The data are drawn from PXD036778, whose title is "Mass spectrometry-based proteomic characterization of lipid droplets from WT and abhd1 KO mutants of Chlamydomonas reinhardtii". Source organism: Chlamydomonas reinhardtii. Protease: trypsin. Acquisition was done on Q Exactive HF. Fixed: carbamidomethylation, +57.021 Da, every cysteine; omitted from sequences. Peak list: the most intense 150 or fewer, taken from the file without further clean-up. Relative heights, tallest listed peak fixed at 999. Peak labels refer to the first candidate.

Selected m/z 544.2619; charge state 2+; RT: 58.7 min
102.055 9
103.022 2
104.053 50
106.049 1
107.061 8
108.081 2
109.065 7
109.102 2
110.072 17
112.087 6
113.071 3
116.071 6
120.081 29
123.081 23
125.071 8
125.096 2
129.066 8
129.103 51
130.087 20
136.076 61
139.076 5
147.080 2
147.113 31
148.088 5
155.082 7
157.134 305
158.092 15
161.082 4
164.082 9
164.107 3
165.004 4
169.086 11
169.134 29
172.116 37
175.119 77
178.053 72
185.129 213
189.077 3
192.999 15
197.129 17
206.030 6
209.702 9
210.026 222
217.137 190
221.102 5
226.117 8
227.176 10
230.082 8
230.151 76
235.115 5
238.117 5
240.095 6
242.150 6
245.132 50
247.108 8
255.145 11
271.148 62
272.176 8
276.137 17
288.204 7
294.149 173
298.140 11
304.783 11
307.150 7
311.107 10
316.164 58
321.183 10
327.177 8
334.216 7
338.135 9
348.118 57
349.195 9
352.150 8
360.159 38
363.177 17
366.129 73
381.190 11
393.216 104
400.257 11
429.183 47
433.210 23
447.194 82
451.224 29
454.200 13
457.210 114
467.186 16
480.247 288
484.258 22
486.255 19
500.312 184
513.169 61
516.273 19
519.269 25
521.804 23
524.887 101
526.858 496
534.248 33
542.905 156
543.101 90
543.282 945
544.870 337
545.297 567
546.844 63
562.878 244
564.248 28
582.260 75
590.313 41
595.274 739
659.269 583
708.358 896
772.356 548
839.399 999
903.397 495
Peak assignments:
104.05  immonium M
129.10  y1-H2O
130.09  y1-NH3
136.08  immonium Y
147.11  y1
157.13  a2
185.13  b2
230.15  y2-CH4SO
276.14  y2-H2O
294.15  y2
348.12  internal DSY-H2O
360.16  internal MID
366.13  internal DSY
393.22  y3-CH4SO
447.19  internal MIDS
457.21  y3
480.25  y4-CH4SO
513.17  internal DSYM(ox)
595.27  y5-CH4SO
659.27  y5
708.36  y6-CH4SO
772.36  y6
839.40  y7-CH4SO
903.40  y7
Candidates, best first:
1. ALMIDSYM(ox)K [0.99]
Monoisotopic mass: 1086.5090 Da
Error: +0.3 ppm
Intensity explained: 56%
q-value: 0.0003
Protein: Glycoside hydrolase (CHLRE_03g171050v5, A0A2K3DX29)
Position in protein: 371-379
Precursor neutral mass: 1086.509 Da
Order not shown by the fragments: A1-L2, D5-S6